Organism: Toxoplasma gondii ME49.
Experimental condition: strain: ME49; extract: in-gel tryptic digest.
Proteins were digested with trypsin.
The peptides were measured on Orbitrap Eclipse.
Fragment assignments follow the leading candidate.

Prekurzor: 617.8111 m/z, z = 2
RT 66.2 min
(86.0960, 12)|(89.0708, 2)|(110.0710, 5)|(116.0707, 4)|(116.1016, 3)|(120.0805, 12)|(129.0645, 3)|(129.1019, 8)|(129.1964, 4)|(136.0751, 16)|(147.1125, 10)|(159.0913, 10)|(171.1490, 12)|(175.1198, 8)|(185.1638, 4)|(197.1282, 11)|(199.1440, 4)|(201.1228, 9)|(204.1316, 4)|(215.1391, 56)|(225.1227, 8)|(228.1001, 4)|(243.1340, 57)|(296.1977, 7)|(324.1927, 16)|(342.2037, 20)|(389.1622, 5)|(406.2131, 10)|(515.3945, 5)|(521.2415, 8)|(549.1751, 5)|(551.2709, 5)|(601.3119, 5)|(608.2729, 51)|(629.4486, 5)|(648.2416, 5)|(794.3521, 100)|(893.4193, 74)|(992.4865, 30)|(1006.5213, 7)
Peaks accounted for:
m/z 147.1125: y(1)
m/z 406.2131: y(3)
m/z 521.2415: y(4)
m/z 608.2729: y(5)
m/z 794.3521: y(6)
m/z 893.4193: y(7)
m/z 992.4865: y(8)
m/z 243.1340: b(2)
m/z 342.2037: b(3)
m/z 129.1019: y(1)-H2O
m/z 389.1622: y(6)-NH3++
m/z 225.1227: b(2)-H2O
m/z 324.1927: b(3)-H2O
m/z 215.1391: a(2)
m/z 171.1490: int VV-CO
m/z 199.1440: int VV
m/z 549.1751: int WSDC(cam)
m/z 86.0960: imm(L/I)
m/z 159.0913: imm(W)
Hits: {"ELVVWSDC(cam)VK": 0.99}
PTMs: carbamidomethylation on C8 | Chemical formula: C55H87N13O17S | Monoisotopic mass: 1233.6064 Da | Error: +1.0 ppm | Share of listed intensity explained: 80% | Bonds covered: 7 of 9 | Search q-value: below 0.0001 | Protein: Glycogen debranching enzyme (TGME49_226910, S8EXR5) | Position in protein: 543-552 | Measured neutral mass: 1233.608 Da